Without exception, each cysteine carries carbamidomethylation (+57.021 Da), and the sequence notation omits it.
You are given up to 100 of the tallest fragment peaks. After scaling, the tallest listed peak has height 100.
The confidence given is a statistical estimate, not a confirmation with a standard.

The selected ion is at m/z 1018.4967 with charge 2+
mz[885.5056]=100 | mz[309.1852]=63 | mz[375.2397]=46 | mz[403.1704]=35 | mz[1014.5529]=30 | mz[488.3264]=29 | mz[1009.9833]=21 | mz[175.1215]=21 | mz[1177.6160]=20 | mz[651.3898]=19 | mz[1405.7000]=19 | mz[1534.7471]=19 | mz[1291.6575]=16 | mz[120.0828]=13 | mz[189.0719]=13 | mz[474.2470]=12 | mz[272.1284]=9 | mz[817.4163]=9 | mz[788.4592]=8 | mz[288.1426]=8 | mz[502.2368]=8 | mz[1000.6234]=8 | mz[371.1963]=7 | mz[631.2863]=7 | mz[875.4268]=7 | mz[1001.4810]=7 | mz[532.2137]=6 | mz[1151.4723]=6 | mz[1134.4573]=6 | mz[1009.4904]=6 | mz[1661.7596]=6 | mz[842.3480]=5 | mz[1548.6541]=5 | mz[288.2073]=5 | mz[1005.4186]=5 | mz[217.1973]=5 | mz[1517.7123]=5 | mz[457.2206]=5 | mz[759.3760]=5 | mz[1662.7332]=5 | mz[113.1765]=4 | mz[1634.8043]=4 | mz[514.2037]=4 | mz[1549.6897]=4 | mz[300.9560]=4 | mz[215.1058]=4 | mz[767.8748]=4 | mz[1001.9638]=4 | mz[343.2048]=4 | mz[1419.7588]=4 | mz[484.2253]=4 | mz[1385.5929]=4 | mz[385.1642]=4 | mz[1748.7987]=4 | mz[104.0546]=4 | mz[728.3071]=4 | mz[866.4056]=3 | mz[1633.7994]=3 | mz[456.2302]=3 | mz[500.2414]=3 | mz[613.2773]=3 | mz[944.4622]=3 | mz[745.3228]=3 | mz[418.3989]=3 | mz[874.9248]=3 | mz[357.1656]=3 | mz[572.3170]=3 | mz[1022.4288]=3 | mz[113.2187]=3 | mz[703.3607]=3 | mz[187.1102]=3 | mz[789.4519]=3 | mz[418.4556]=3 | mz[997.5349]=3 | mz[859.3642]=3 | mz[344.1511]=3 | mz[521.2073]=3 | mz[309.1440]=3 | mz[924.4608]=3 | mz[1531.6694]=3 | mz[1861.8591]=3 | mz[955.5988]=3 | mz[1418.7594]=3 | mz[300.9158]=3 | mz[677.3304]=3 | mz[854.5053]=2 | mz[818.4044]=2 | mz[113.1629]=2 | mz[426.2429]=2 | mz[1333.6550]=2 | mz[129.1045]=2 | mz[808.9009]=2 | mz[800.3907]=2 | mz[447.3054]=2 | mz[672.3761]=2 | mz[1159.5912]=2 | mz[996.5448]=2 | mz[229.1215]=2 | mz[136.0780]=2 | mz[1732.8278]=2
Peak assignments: y1 +R at 175.1215 | y2 +I at 288.2073 | y3 +S at 375.2397 | y4 +I at 488.3264 | y5 +Y at 651.3898 | y6 +H at 788.4592 | y7 +P at 885.5056 | y8 +E at 1014.5529 | y9 +Y at 1177.6160 | y10 +N at 1291.6575 | y11 +N at 1405.7000 | y11²⁺ at 703.3607 | y12 +E at 1534.7471 | y12²⁺ at 767.8748 | y13 +V at 1633.7994 | y13²⁺ at 817.4163 | y14²⁺ +D at 874.9248 | y15²⁺ +V at 924.4608 | b2 +MG at 189.0719 | b3 +V at 288.1426 | b4 +D at 403.1704 | b5 +V at 502.2368 | b6 +E at 631.2863 | b7 +N at 745.3228 | b8 +N at 859.3642 | b9 +Y at 1022.4288 | b10 +E at 1151.4723 | b12 +PH at 1385.5929 | b13 +Y at 1548.6541 | b14 +I at 1661.7596 | b15 +S at 1748.7987 | b16 +I at 1861.8591 | y8-H2O at 996.5448 | y8-NH3 at 997.5349 | y9-H2O at 1159.5912 | y12-NH3 at 1517.7123 | y12-NH3²⁺ at 759.3760 | y13-NH3²⁺ at 808.9009 | y14-NH3²⁺ at 866.4056 | y16-NH3²⁺ at 944.4622 | b4-H2O at 385.1642 | b5-H2O at 484.2253 | b6-H2O at 613.2773 | b7-NH3 at 728.3071 | b8-NH3 at 842.3480 | b9-NH3 at 1005.4186 | b10-NH3 at 1134.4573 | a5 at 474.2470 | prec-H2O²⁺ at 1009.4904 | prec-NH3²⁺ at 1009.9833 | VD-CO internal at 187.1102 | VD internal at 215.1058 | VE internal at 229.1215 | GVD internal at 272.1284 | DVE internal at 344.1511 | GVDV internal at 371.1963 | ENNY internal at 521.2073 | Imm-M at 104.0546 | Imm-Y at 136.0780 | y14²⁺ M+1 at 875.4268 | y13 M+1 at 1634.8043
First choice: MGVDVENNYEPHYISIR
Confidence: near certain
PTMs: none; Elemental formula: C89H134N24O29S; Monoisotopic mass: 2034.9469 Da; Precursor mass error: +15.7 ppm; Backbone bonds with an ion: 15 of 16; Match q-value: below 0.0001; Precursor neutral mass: 2034.979 Da; Residues the ladder does not order: M1-G2

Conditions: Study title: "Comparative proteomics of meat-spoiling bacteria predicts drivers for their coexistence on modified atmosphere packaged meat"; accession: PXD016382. Experimental condition: material: bacterial cells; medium: meat simulation medium; time: exponential growth phase. Protein cleavage by trypsin. Spectra from Q Exactive HF-X, fragmentation method HCD.